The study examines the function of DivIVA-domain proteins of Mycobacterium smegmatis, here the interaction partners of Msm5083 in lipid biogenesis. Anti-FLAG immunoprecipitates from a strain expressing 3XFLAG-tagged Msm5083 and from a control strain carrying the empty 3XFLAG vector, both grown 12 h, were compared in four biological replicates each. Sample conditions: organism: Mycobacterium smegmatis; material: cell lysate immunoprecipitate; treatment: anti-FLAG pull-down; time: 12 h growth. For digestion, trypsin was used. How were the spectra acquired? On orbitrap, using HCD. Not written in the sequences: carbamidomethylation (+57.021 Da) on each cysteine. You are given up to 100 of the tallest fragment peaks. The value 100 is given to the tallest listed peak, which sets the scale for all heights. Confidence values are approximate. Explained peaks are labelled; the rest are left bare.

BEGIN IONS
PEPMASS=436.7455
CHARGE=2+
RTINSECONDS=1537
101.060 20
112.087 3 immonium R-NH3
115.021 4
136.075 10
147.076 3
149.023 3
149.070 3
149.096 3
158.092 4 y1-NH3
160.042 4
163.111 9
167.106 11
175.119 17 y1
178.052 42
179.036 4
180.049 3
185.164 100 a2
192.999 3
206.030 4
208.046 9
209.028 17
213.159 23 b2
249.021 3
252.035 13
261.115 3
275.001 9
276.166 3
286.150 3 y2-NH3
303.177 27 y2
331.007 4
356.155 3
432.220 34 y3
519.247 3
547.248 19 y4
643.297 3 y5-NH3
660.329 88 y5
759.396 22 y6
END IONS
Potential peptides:
1. IVLDEQR (confidence 99%)
Molecular formula: C37H65N11O13; Calculated monoisotopic mass: 871.4763 Da; Intensity explained: 64%; Bond coverage: 6 of 6; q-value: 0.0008; Neutral mass: 871.476 Da; Order taken from the database: none